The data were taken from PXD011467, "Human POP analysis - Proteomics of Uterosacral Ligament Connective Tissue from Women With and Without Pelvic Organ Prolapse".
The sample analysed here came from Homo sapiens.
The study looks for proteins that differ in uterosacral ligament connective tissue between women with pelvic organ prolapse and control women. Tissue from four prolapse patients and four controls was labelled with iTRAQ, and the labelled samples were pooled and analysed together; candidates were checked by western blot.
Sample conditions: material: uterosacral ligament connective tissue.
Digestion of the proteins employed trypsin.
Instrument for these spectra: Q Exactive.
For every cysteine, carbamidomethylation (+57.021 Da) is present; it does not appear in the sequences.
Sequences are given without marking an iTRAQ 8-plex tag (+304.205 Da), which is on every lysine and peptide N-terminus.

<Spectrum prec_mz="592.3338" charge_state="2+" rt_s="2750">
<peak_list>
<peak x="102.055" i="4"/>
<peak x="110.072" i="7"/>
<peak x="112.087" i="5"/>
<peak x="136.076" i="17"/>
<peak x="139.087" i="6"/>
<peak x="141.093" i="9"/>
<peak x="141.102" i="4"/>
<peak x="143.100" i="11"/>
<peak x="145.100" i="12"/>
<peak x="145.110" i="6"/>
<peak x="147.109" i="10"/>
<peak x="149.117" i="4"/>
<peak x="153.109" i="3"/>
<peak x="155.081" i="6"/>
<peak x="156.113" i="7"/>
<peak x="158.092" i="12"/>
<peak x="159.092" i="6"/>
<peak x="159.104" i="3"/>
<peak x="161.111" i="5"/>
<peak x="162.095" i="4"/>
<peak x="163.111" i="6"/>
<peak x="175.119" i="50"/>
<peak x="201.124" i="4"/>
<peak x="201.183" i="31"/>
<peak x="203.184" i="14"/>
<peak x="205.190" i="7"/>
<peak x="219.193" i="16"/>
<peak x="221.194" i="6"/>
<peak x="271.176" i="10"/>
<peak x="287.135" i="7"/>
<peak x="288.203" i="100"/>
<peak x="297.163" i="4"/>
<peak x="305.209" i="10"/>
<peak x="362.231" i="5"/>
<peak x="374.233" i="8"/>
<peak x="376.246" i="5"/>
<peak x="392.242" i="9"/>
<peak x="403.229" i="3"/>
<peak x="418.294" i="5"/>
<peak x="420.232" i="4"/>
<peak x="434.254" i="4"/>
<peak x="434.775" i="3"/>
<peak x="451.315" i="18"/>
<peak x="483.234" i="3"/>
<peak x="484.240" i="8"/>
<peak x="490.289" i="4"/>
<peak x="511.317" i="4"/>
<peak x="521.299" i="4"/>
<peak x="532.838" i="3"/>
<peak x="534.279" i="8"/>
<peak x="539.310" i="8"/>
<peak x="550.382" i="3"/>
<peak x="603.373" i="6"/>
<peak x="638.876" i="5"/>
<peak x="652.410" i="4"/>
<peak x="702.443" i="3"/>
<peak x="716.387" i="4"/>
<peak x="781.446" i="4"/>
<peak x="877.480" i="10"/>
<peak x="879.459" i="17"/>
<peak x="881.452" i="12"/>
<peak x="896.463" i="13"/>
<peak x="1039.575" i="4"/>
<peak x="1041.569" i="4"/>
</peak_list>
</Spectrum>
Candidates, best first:
1) SFLEDIR, 0.98
Modified residues: only the fixed ones
Molecular formula: C46[13C]7H86N13[15N]O16
Precursor error: -1.8 ppm
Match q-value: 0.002
Source protein: 6-phosphogluconate dehydrogenase, decarboxylating (PGD, P52209)
Location: 318-324
Protein's organism: Homo sapiens
Observed mass: 1182.653 Da
Order taken from the database: none
Ions assigned:
102.055 immonium E
112.087 immonium R-NH3
158.092 y1-NH3
175.119 y1
271.176 y2-NH3
288.203 y2
392.242 b1
403.229 y3
511.317 a2
521.299 b2-H2O
539.310 b2
652.410 b3
781.446 b4
896.463 b5